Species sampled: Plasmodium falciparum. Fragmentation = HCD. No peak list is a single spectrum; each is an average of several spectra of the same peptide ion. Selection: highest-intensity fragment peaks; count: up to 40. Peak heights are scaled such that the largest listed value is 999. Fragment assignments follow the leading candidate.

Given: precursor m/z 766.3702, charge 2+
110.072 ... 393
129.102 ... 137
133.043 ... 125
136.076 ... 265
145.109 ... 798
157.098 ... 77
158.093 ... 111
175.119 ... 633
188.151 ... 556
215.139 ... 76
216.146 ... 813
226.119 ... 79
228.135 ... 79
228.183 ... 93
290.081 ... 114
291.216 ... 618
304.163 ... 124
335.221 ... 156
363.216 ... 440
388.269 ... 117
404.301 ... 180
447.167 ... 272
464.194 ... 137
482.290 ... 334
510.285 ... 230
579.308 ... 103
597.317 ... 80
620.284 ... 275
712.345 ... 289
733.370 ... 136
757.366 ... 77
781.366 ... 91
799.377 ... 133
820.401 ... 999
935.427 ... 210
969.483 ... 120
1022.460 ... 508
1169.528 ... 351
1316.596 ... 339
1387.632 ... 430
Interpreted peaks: internal-GV-CO (129.10) | immonium C(cam) (133.04) | cleaved tag (145.11) | internal-GV (157.10) | y1-NH3+ (158.09) | y1+ (175.12) | a1+ (188.15) | b1+ (216.15) | internal-C[Carbamidomethyl]E (290.08) | y2+ (304.16) | a2+ (335.22) | b2+ (363.22) | y3-NH3+ (447.17) | y3+ (464.19) | a3+ (482.29) | b3+ (510.29) | b4-H2O+ (579.31) | b4+ (597.32) | y5+ (620.28) | b5+ (712.35) | y6+ (733.37) | prec-H2O++ (757.37) | b6-H2O+ (781.37) | b6+ (799.38) | y7+ (820.40) | y8+ (935.43) | b8+ (969.48) | y9+ (1022.46) | y10+ (1169.53) | y11+ (1316.60)
Best match: [iTRAQ4plex]-AFFSDSLGVC[Carbamidomethyl]ER (prob. 99%)
Calculated mass: 1530.7259 Da; Taxon: Plasmodium falciparum; Order not shown by the fragments: none